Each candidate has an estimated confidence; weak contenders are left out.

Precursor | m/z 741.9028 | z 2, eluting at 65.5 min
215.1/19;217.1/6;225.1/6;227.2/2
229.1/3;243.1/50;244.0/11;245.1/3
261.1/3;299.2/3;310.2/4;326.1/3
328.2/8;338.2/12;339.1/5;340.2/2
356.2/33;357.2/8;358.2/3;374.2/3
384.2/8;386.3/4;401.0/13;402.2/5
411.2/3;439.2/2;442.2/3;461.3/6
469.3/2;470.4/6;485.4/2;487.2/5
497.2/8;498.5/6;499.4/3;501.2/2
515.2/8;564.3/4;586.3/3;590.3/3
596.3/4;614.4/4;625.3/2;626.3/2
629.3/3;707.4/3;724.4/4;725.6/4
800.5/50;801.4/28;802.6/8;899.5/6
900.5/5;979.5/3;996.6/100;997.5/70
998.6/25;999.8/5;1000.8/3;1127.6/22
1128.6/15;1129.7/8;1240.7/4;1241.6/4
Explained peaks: [(215.1, "a2"), (225.1, "b2-H2O"), (243.1, "b2"), (328.2, "a3"), (338.2, "b3-H2O"), (356.2, "b3"), (357.2, "b3 13C"), (401.0, "y7(2+)"), (461.3, "y4"), (469.3, "b4-H2O"), (487.2, "b4"), (564.3, "y10(2+)"), (590.3, "y5"), (800.5, "y7"), (801.4, "y7 13C"), (899.5, "y8"), (979.5, "y9-NH3"), (996.6, "y9"), (997.5, "y9 13C"), (1127.6, "y10"), (1128.6, "y10 13C"), (1240.7, "y11")]
Matches:
1) ELIMPVPLETGQR (prob. 99%)
Chemical formula: C65H111N17O20S | Precursor mass error: -0.1 ppm | Bond coverage: 7 of 12 | Order not shown by the fragments: E1-L2, P7-L8, T10-R13

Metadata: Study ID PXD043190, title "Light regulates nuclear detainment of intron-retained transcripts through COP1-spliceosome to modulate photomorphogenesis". The sample derives from Arabidopsis thaliana. The sample: genotype: DCS6 overexpression (YFP tag); treatment: immunoprecipitation bait DCS6 (YFP tag). Protease used: trypsin. The instrument was Orbitrap Fusion, and the fragmentation method was HCD. Low-resolution MS/MS; allow 0.5 m/z on fragment masses.